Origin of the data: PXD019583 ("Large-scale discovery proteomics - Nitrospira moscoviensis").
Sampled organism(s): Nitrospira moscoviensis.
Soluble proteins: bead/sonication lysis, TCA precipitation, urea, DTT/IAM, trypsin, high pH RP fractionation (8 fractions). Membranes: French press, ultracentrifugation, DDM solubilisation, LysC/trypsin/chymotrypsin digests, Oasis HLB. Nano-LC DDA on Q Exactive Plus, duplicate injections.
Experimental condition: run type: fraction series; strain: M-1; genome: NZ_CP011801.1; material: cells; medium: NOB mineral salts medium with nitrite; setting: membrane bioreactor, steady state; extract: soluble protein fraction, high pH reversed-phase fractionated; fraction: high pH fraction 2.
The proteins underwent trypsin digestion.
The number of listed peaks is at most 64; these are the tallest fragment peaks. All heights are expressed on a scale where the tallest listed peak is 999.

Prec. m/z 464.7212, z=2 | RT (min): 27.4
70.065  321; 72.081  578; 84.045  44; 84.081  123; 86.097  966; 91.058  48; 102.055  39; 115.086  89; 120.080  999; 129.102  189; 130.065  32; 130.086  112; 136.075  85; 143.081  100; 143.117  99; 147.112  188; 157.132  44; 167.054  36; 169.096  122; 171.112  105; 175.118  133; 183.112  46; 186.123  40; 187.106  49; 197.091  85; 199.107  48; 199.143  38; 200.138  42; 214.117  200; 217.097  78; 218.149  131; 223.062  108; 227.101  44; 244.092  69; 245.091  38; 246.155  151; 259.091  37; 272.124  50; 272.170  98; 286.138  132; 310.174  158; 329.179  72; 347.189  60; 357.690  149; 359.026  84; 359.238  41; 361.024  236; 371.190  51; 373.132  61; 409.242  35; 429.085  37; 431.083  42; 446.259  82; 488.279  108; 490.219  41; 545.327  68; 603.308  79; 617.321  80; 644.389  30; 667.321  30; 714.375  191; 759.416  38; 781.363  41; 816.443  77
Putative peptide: FNEEVYK (prob. 0.99)
PTMs: none | Calculated monoisotopic mass: 927.4338 Da | Matched intensity: 35% | Bond coverage: 5 of 6 | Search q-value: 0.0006 | Organism: Nitrospira moscoviensis | Measured neutral mass: 927.428 Da
Labelled peaks: 72.081 immonium V | 84.045 immonium E-18 | 84.081 immonium K-17 | 102.055 immonium E | 120.080 immonium F | 129.102 y1-18 | 130.086 y1-17 | 136.075 immonium Y | 147.112 y1 | 245.091 b2-17 | 310.174 y2 | 373.132 int NEE | 409.242 y3 | 667.321 y5 | 781.363 y6
Likely interfering peptide: VNPEEALR (2+), giving 175.118 y1 | 214.117 b2 | 359.238 y3 | 488.279 y4 | 617.321 y5 | 714.375 y6